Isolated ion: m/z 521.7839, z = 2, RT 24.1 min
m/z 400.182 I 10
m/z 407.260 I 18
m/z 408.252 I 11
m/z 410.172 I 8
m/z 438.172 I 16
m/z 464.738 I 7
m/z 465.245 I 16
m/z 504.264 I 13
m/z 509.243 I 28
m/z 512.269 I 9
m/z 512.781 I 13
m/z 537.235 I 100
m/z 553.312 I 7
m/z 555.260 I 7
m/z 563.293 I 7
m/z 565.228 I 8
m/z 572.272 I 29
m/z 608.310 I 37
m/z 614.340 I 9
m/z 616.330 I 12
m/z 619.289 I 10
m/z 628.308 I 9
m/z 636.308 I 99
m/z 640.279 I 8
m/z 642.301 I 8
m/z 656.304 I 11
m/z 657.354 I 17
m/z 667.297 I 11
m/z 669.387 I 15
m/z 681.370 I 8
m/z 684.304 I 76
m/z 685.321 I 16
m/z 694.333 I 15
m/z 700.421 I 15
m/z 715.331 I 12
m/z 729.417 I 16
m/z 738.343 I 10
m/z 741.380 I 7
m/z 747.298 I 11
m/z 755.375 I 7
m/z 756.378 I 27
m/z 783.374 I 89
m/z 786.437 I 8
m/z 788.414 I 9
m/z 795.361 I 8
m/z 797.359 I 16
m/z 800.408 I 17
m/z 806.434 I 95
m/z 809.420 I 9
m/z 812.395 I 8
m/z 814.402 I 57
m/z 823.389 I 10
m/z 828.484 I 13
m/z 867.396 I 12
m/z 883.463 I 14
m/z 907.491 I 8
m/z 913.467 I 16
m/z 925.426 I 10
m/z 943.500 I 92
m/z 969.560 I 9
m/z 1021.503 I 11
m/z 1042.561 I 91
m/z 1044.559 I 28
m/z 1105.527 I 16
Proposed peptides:
1. VHGDQVFKL | firm
PTMs: none
Calculated mass: 1041.5607 Da
Mass error: -7.2 ppm
Intensity explained: 50%
Cleavages seen: 5 of 8
Protein match: Cytoskeleton-associated protein 5 (CKAP5, Q14008)
Position in protein: 1396-1404
Measured neutral mass: 1041.553 Da
Order taken from the database: G3-Q5, K8-L9
Marked peaks:
m/z 400.182 I 10 = int(GDQV)
m/z 407.260 I 18 = y3
m/z 408.252 I 11 = unknown
m/z 410.172 I 8 = unknown
m/z 438.172 I 16 = int(HGDQ)
m/z 464.738 I 7 = unknown
m/z 465.245 I 16 = unknown
m/z 504.264 I 13 = unknown
m/z 509.243 I 28 = a5
m/z 512.269 I 9 = unknown
m/z 512.781 I 13 = precursor-H2O^2
m/z 537.235 I 100 = b5
m/z 553.312 I 7 = unknown
m/z 555.260 I 7 = unknown
m/z 563.293 I 7 = unknown
m/z 565.228 I 8 = unknown
m/z 572.272 I 29 = unknown
m/z 608.310 I 37 = a6
m/z 614.340 I 9 = unknown
m/z 616.330 I 12 = unknown
m/z 619.289 I 10 = b6-NH3
m/z 628.308 I 9 = unknown
m/z 636.308 I 99 = b6
m/z 640.279 I 8 = unknown
m/z 642.301 I 8 = unknown
m/z 656.304 I 11 = unknown
m/z 657.354 I 17 = unknown
m/z 667.297 I 11 = unknown
m/z 669.387 I 15 = unknown
m/z 681.370 I 8 = unknown
m/z 684.304 I 76 = unknown
m/z 685.321 I 16 = unknown
m/z 694.333 I 15 = unknown
m/z 700.421 I 15 = unknown
m/z 715.331 I 12 = unknown
m/z 729.417 I 16 = unknown
m/z 738.343 I 10 = unknown
m/z 741.380 I 7 = unknown
m/z 747.298 I 11 = unknown
m/z 755.375 I 7 = a7
m/z 756.378 I 27 = unknown
m/z 783.374 I 89 = b7
m/z 786.437 I 8 = unknown
m/z 788.414 I 9 = y7-H2O
m/z 795.361 I 8 = unknown
m/z 797.359 I 16 = unknown
m/z 800.408 I 17 = unknown
m/z 806.434 I 95 = y7
m/z 809.420 I 9 = unknown
m/z 812.395 I 8 = unknown
m/z 814.402 I 57 = unknown
m/z 823.389 I 10 = unknown
m/z 828.484 I 13 = unknown
m/z 867.396 I 12 = unknown
m/z 883.463 I 14 = unknown
m/z 907.491 I 8 = unknown
m/z 913.467 I 16 = unknown
m/z 925.426 I 10 = unknown
m/z 943.500 I 92 = y8
m/z 969.560 I 9 = unknown
m/z 1021.503 I 11 = unknown
m/z 1042.561 I 91 = precursor
m/z 1044.559 I 28 = unknown
m/z 1105.527 I 16 = unknown

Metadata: Species of origin: Homo sapiens. Undigested sample; no protease applied. Instrument used: Bruker Daltonics timsTOF series.